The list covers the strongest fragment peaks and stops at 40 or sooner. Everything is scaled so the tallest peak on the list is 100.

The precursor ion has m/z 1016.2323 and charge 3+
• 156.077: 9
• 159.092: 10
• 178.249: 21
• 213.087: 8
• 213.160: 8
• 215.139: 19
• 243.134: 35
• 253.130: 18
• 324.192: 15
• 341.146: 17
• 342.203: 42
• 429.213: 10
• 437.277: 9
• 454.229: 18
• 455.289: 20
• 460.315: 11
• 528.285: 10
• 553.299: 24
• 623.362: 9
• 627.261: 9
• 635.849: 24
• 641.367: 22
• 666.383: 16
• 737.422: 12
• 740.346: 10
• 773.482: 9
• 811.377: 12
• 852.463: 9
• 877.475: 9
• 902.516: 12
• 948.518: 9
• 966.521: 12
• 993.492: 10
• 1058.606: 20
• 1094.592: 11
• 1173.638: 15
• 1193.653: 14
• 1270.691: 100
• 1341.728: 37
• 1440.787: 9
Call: ELVLWPDQLVLATGAVAPDGVEELASLLK, high, 98%
PTMs: none
Matched intensity: 78%
Bonds covered: 14 of 28
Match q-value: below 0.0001
Precursor neutral mass: 3045.675 Da
Annotation: 159.092 (imm W); 213.087 (int. PD); 213.160 (int. LV); 215.139 (a_2); 243.134 (b_2); 324.192 (b_3-H2O); 341.146 (int. PDQ); 342.203 (b_3); 437.277 (b_4-H2O); 454.229 (int. PDQL); 455.289 (b_4); 460.315 (y_4); 553.299 (int. PDQLV); 623.362 (b_5-H2O); 627.261 (int. PDGVEE); 635.849 (y_12^2); 641.367 (b_5); 666.383 (int. PDQLVL); 773.482 (y_7); 902.516 (y_8); 1058.606 (y_10); 1094.592 (b_9); 1173.638 (y_11); 1193.653 (b_10); 1270.691 (y_12); 1341.728 (y_13); 1440.787 (y_14)

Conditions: Organism of origin: Moorella thermoacetica ATCC 39073. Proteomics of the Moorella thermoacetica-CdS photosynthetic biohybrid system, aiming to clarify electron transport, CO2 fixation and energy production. Proteins were proteolysed with trypsin. Instrument: Orbitrap Fusion Lumos; fragmentation: HCD.